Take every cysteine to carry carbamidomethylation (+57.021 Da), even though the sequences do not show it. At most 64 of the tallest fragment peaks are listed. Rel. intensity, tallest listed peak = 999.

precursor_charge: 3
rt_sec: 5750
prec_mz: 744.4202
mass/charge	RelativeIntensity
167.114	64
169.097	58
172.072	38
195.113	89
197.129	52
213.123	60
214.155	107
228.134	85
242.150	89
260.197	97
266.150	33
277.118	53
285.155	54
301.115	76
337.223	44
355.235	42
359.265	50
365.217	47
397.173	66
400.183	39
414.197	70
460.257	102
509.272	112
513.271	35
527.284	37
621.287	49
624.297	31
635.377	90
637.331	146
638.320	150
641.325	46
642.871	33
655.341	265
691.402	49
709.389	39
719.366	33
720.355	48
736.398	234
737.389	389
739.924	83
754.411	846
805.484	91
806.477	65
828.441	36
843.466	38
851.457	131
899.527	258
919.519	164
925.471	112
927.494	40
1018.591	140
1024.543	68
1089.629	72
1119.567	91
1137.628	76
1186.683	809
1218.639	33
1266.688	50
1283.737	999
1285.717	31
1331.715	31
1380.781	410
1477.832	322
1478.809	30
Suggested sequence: QILNGEVPPPPAVNGLFEVLK [99%]
Theoretical neutral mass: 2230.2362 Da | Precursor mass error: +1.2 ppm | Share of listed intensity explained: 80% | Bond coverage: 14 of 20 | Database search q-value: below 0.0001 | Taxon: Sordaria macrospora | Measured neutral mass: 2230.239 Da | Specificity: one end was not made by the enzyme
Annotated peaks: {"y12": 1283.737, "b7": 754.411, "y11": 1186.683, "y13": 1380.781, "b7-NH3": 737.389, "y14": 1477.832, "b6": 655.341, "b7-H2O": 736.398, "y8": 919.519, "b6-NH3": 638.320, "b6-H2O": 637.331, "y9": 1018.591, "b8": 851.457, "b5-NH3": 509.272, "a2": 214.155, "int PPPPA": 460.257, "y2": 260.197, "y7": 805.484, "y5": 635.377, "b2": 242.150, "int PP": 195.113, "int LN": 228.134, "int NGE": 301.115, "y10": 1089.629, "int LNGE": 414.197, "int PA": 169.097, "int LNG": 285.155, "int FE": 277.118, "int VP": 197.129, "y3": 359.265, "int PPAV": 365.217, "b3-H2O": 337.223, "b3": 355.235, "int NGEV": 400.183, "int NG": 172.072, "int PPA": 266.150}

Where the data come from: Species of origin: Sordaria macrospora. Conditions of this sample: strain: R19027 (wild type); genotype: wild type; genome: PRJNA391581; material: mycelium; time: 7 days; medium: BMM liquid medium; method: trypsin digestion, pH 8. Cleaved with trypsin.